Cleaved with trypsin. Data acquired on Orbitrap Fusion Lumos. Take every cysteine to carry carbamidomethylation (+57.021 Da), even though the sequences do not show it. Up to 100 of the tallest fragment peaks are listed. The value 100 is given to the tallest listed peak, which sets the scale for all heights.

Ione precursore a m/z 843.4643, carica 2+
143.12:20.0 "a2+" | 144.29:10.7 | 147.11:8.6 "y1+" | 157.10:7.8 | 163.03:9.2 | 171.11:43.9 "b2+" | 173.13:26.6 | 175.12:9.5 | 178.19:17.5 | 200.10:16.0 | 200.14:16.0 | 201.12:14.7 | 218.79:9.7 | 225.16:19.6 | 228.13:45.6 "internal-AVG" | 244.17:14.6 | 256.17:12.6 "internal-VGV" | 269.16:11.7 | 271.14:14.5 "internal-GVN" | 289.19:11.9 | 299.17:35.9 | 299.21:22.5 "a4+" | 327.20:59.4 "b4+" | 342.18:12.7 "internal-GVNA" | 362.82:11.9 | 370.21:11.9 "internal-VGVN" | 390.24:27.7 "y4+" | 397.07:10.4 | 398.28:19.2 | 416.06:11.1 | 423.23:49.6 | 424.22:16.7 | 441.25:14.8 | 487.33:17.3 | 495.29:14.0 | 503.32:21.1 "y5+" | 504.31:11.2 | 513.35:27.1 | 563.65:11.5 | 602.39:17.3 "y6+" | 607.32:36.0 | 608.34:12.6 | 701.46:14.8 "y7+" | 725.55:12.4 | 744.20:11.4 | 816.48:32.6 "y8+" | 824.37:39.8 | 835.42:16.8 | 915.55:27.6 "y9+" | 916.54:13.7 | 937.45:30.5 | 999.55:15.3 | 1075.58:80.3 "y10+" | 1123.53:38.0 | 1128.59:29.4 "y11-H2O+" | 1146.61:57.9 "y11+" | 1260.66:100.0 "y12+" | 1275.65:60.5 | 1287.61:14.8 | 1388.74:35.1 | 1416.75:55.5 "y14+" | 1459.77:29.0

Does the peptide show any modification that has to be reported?
Negative.

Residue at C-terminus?
Lysine [K].

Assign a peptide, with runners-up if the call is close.
VAVGVNACVDVVLSGVK
Estimated confidence: 0.99

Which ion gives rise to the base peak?
m/z 1260.66: y12+, the last 12 residues (NACVDVVLSGVK), charge 1+.